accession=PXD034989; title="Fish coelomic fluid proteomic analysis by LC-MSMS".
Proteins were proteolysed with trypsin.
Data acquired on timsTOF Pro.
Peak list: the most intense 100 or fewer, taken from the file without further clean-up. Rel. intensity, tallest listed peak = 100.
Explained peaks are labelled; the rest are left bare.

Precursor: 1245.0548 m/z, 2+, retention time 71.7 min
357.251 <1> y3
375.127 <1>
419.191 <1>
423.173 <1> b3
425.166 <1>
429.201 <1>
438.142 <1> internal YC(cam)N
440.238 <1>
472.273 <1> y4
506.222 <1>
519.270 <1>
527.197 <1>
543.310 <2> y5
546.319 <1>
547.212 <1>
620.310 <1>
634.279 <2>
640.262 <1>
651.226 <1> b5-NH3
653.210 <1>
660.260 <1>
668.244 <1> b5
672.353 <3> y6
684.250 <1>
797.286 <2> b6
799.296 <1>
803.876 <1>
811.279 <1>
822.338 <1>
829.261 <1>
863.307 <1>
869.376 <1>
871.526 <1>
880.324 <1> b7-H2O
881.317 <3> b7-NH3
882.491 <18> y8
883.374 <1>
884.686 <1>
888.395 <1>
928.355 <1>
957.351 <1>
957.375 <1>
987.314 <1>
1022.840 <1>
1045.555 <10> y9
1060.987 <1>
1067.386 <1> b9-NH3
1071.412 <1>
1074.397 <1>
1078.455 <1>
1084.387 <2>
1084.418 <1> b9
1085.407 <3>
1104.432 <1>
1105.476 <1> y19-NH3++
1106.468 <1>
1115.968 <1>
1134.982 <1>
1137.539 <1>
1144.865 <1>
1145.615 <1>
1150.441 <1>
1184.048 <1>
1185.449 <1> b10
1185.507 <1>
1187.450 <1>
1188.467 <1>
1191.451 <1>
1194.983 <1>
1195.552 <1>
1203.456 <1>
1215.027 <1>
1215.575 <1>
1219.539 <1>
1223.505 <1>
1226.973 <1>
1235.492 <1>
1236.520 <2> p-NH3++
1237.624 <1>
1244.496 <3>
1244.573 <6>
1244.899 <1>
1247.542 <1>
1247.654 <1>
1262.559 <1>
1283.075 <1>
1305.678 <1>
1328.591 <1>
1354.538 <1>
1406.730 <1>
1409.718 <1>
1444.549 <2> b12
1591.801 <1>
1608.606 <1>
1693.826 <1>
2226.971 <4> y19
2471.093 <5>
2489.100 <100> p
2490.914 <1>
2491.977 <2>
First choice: VYC(cam)NMETGETC(cam)VYPIEADIPK, 90%
Chemical formula: C107H165N25O37S3 | Protein match: Collagen alpha-1(I) chain (LOC106600852, A0A1S3R8F9) | Observed mass: 2488.095 Da | Residues the ladder does not order: V1-Y2, N4-M5, T7-E9, C11-V12, P14-I15, I19-K21